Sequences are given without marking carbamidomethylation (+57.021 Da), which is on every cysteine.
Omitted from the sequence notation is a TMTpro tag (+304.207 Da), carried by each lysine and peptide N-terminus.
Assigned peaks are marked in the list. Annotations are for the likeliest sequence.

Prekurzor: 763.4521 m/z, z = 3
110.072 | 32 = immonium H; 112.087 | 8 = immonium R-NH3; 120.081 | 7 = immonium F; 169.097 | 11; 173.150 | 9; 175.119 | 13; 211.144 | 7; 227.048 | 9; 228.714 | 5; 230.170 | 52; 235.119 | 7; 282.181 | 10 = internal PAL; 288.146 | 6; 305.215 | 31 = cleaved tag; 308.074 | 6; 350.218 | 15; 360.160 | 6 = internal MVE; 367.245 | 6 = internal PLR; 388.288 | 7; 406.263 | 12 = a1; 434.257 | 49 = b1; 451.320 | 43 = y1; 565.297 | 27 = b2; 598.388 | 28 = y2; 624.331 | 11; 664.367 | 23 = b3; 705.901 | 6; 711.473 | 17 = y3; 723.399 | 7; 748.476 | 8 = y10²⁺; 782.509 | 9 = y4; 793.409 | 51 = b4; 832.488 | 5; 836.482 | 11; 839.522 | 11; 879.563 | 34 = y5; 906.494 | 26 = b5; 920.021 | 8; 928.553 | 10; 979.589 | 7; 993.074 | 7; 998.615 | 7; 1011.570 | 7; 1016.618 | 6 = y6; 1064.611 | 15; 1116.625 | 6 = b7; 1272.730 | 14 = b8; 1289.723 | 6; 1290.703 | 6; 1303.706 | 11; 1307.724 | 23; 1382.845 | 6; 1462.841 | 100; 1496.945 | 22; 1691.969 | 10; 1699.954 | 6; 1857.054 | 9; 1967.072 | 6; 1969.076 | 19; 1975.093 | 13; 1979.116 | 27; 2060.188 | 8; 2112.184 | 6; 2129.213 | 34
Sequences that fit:
1. EMVELPLRHPALFK (confidence 99%)
PTMs: only the fixed ones; Elemental formula: C94[13C]14H176N22[15N]4O25S; Precursor error: -1.2 ppm; Explained intensity: 44%; Backbone bonds with an ion: 12 of 13; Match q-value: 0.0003; Taxon: Homo sapiens; Measured neutral mass: 2287.334 Da

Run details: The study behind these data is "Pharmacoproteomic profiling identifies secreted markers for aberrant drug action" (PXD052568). Sample origin: Homo sapiens. Conditions of this sample: strain: HepaRG. Proteolytic enzyme: trypsin.